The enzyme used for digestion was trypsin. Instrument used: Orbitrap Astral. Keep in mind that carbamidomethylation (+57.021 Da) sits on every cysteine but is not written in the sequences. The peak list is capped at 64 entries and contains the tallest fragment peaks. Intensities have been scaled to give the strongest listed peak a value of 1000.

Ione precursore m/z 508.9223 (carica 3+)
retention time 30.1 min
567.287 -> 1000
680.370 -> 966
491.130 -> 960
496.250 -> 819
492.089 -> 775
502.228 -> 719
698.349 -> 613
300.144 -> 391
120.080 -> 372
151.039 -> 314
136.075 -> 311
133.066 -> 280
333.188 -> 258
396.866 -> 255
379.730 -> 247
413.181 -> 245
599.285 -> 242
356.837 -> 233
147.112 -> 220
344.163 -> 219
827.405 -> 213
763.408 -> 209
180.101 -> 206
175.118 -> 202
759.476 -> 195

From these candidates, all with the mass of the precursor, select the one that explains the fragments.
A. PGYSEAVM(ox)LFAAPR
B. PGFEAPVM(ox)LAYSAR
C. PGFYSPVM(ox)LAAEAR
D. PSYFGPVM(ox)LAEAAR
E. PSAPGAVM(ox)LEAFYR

The peptide is PGFEAPVM(ox)LAYSAR (B). Ion matches (b and y): 1 for A, 9 for B, 1 for C, 1 for D and 1 for E.

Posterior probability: 0.99
Peak assignments: y5+ = 567.287, y6+ = 680.370, y4+ = 496.250, b5+ = 502.228, b7+ = 698.349, imm. F = 120.080, imm. Y = 136.075, y3+ = 333.188, b4-H2O+ = 413.181, b6+ = 599.285, int. PVM(ox) = 344.163, y7+ = 827.405, y7-CH4SO+ = 763.408, y1+ = 175.118